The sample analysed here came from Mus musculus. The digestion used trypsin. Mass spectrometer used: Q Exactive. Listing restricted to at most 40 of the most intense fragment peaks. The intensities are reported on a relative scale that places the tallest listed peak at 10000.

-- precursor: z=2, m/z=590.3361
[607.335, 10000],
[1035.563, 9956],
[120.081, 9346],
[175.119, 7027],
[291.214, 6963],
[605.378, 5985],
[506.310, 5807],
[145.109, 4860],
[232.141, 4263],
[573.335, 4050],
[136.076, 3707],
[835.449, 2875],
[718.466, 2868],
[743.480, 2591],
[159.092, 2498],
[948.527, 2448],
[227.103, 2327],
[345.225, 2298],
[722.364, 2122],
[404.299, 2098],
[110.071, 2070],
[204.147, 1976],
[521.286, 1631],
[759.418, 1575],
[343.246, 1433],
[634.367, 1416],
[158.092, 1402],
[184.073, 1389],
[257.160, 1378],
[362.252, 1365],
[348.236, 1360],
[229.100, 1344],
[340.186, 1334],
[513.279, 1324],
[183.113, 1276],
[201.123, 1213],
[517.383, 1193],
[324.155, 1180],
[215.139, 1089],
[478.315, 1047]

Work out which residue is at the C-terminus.
The residue is arginine (R).

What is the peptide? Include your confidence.
1. (+144.10)-SILDWFVR, 0.99

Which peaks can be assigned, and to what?
| m/z | ion |
|---|---|
| 120.08 | immonium F |
| 145.11 | tag ion |
| 158.09 | y1-NH3 |
| 159.09 | immonium W |
| 175.12 | y1 |
| 204.15 | a1 |
| 232.14 | b1 |
| 257.16 | y2-NH3 |
| 345.23 | b2 |
| 573.34 | b4 |
| 607.34 | y4 |
| 722.36 | y5 |
| 759.42 | b5 |
| 835.45 | y6 |
| 948.53 | y7 |